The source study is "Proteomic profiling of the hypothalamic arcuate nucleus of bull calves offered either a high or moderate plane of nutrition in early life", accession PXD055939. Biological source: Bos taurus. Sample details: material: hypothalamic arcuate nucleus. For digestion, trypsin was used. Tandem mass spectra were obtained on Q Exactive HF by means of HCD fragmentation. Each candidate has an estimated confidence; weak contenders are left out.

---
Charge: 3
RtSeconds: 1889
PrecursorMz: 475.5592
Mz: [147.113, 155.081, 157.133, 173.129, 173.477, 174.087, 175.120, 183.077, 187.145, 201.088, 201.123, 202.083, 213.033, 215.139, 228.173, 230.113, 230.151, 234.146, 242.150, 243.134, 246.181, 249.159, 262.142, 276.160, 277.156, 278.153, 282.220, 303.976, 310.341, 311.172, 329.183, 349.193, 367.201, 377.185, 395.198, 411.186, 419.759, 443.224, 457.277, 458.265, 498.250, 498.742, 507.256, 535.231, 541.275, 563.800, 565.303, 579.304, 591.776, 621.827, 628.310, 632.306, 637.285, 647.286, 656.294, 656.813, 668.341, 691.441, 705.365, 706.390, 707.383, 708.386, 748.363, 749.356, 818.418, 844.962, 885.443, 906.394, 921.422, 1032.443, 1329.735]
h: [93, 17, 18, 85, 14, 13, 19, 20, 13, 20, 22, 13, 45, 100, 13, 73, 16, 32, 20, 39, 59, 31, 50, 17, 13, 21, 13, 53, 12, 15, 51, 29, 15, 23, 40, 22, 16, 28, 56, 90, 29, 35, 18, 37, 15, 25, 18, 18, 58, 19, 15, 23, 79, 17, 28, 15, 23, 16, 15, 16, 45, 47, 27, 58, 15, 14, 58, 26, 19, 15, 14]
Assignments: 147.113 [y1+], 215.139 [a2+], 243.134 [b2+], 262.142 [y2+], 535.231 [y9++], 591.776 [y10++], 647.286 [y11-H2O++], 656.294 [y11++], 906.394 [y8+]
Putative IDs:
1. LELYSNRDGDDK (confidence 99%)
Molecular formula: C59H93N17O24
Monoisotopic mass: 1423.6579 Da
Mass error: -1.5 ppm
Explained intensity: 20%
Backbone bonds with an ion: 6 of 11
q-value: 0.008
From protein: Transmembrane 9 superfamily member 4 (TM9SF4, A5D7E2)
Species: Bos taurus
Residues whose order the peaks leave open: S5-D10